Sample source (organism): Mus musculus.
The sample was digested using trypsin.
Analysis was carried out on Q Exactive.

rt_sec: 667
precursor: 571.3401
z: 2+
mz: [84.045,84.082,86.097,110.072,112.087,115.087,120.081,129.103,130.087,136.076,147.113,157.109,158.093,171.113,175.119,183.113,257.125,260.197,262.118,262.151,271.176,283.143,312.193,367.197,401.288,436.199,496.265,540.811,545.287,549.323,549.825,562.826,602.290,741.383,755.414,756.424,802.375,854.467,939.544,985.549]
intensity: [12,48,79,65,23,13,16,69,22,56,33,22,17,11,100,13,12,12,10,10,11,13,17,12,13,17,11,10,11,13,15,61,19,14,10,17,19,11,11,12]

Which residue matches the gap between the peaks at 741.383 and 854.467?
Subtraction gives 113.084, which matches the residue mass of leucine or isoleucine (L/I) (113.084).

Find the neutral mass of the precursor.
The neutral mass is 1140.666 Da, from (m/z − 1.00728) × 2.

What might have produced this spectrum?
* RKTPEELLR | near certain

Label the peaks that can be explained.
84.045 is imm E-H2O; 84.082 is imm K-NH3; 86.097 is imm L/I; 112.087 is imm R-NH3; 157.109 is y1-H2O; 158.093 is y1-NH3; 175.119 is y1; 271.176 is y2-NH3; 401.288 is y3; 562.826 is precursor-NH3++; 741.383 is b6; 756.424 is y6; 854.467 is b7; 985.549 is y8

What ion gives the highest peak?
Ion y1 is the peak at m/z 175.119: the last residue (R), charge 1+.

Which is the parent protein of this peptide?
Charged multivesicular body protein 2a (Chmp2a, Q9DB34), residues 8 to 16.

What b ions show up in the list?
b6 and b7.

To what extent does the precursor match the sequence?
With a calculated m/z of 571.3380, the error comes to +3.6 ppm.